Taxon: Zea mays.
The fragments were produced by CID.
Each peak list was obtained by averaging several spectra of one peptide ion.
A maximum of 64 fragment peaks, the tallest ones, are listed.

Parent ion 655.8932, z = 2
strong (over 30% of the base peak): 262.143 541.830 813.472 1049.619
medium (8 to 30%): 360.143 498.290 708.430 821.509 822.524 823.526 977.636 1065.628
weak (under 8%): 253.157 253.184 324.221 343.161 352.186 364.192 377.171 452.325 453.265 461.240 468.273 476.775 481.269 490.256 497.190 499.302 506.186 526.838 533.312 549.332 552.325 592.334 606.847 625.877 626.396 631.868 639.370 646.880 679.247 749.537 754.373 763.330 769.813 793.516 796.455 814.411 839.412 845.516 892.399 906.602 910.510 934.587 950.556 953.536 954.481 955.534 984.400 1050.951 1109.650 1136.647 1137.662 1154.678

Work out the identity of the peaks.
y2 (262.143), internal PLL (324.221), y3-NH3 (360.143), y3 (377.171), y8-NH3^2+ (476.775), b4-NH3 (481.269), y4 (490.256), b4 (498.290), b4 isotope (499.302), y9-NH3^2+ (533.312), y9^2+ (541.830), internal PLLLD (552.325), p-H2O^2+ (646.880), b6 (708.430), a7 (793.516), y7-NH3 (796.455), y7 (813.472), b7 (821.509), b7 isotope (822.524), a8 (906.602), b8 (934.587), b9 (1049.619), y9-NH3 (1065.628), b10 (1136.647)

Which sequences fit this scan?
VELRPLLLDSR
Conf.: very high, 99%

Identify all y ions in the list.
y2, y3, y4, y7 and y9.